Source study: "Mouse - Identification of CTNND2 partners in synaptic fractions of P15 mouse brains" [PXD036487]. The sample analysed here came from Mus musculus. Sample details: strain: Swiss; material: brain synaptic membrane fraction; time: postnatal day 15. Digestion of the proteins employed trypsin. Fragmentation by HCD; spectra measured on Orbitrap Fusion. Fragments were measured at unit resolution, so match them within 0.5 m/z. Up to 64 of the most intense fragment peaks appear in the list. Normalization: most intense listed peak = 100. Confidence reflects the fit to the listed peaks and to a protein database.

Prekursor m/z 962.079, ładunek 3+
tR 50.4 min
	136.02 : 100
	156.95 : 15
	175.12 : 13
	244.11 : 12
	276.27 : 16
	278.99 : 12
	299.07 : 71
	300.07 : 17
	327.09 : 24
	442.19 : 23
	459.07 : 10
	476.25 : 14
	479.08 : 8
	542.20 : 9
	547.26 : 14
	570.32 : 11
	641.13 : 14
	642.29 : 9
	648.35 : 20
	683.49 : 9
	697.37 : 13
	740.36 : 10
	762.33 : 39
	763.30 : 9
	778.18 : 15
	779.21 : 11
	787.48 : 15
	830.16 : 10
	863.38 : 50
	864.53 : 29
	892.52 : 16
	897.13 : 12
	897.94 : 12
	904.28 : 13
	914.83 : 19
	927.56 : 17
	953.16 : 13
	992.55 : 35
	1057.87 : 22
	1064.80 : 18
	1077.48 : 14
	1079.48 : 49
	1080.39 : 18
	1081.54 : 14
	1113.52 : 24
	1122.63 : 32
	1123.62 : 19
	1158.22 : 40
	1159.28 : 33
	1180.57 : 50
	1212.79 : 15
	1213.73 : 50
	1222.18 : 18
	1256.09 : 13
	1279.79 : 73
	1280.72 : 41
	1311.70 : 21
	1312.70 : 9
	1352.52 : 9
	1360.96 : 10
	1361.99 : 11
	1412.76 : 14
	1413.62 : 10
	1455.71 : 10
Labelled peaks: immonium Y = 136.02 | y23++ = 1279.79 | a2 = 299.07 | y11 = 1180.57 | y8 = 863.38 | y10 = 1079.48 | y21++ = 1158.22 | y7 = 762.33 | y9 = 992.55 | y20++ = 1122.63 | y8 13C = 864.53 | y20-H2O++ = 1113.52 | b2 = 327.09 | b3 = 442.19 | y19++ = 1057.87 | y12 = 1311.70 | y6 = 648.35 | y10 13C = 1080.39 | y22++ = 1222.18 | y16++ = 892.52 | y2 = 276.27 | b13++ = 787.48 | y4 = 476.25 | y13 = 1412.76 | y5 = 547.26 | b5 = 641.13 | y1 = 175.12 | b4 = 570.32 | y13 13C = 1413.62 | y24++ = 1360.96 | y12 13C = 1312.70 | y7 13C = 763.30 | a4 = 542.20
What it could be:
1) YYDQAEDESHSFTMTSETNTATVTR, 0.99
Modified residues: none | Molecular formula: C120H178N32O49S | Calculated mass: 2883.2141 Da | Explained intensity: 65% | Backbone bonds with an ion: 19 of 24 | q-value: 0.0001 | Measured neutral mass: 2883.215 Da